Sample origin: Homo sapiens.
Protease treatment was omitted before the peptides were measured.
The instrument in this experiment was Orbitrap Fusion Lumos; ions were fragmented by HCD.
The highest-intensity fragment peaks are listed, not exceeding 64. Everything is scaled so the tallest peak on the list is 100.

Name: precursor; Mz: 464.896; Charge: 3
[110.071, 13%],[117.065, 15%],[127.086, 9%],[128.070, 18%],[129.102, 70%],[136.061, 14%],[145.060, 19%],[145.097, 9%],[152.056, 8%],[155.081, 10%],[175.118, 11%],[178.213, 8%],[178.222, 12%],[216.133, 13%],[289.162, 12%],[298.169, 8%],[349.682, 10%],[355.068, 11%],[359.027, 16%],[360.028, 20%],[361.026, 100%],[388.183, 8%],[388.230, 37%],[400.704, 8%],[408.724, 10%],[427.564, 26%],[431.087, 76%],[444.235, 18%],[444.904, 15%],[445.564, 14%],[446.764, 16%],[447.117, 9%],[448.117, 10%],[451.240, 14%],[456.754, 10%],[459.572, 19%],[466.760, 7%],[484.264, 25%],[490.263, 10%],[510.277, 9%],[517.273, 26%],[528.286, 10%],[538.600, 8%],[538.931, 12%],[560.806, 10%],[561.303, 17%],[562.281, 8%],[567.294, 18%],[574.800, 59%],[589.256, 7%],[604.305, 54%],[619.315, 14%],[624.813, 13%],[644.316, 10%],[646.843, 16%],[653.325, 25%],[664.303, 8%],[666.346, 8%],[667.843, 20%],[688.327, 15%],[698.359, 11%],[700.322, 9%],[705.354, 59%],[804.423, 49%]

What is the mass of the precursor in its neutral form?
1391.666 Da, which is the difference m/z − 1.00728 multiplied by 3.

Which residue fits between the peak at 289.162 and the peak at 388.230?
The difference is 99.068, which corresponds to valine (V), residue mass 99.068.

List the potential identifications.
SGDNSKVTSEVNR (prob. 0.99)

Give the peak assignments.
a2 (117.065) | b2 (145.060) | y1 (175.118) | y2 (289.162) | y3 (388.230) | y8²⁺ (466.760) | y9²⁺ (510.277) | y4 (517.273) | y10²⁺ (567.294) | b6 (589.256) | y5 (604.305) | y11²⁺ (624.813) | y12-H2O²⁺ (644.316) | y12²⁺ (653.325) | b7 (688.327) | y6 (705.354) | y7 (804.423)

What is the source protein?
Flotillin-2 (FLOT2, Q14254), residues 385 to 397.